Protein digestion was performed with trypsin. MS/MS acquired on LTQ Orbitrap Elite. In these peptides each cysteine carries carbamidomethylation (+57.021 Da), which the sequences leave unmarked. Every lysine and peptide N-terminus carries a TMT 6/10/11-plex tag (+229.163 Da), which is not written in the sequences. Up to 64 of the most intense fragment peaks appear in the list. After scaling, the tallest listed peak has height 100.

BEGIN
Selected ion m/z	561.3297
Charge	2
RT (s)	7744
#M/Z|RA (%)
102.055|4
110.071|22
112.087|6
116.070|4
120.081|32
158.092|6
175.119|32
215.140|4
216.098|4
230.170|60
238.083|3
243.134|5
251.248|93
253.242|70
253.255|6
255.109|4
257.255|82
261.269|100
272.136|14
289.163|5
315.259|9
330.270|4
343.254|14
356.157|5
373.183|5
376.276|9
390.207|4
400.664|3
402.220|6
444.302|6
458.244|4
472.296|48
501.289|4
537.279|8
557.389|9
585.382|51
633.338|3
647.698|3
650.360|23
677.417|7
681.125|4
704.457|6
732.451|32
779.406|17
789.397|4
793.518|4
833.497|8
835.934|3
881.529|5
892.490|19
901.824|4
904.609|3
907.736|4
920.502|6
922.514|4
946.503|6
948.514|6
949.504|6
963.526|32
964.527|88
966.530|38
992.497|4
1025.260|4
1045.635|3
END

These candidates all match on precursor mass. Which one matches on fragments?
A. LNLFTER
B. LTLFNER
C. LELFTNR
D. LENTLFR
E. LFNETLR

Which one? C, LELFTNR. b and y ions that find a matching peak: 4 for A, 7 for B, 11 for C, 6 for D and 4 for E.

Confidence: very strong
Fragment matches:
cleaved tag: 230.17
b3: 585.38
b2: 472.30
b4: 732.45
immonium F: 120.08
y1: 175.12
y5: 650.36
y6: 779.41
b1: 343.25
y2-NH3: 272.14
a1: 315.26
a3: 557.39
y4: 537.28
b5: 833.50
a2: 444.30
immonium R-NH3: 112.09
a4: 704.46
y1-NH3: 158.09
y2: 289.16
y3-NH3: 373.18
y3: 390.21
immonium E: 102.06
y5-NH3: 633.34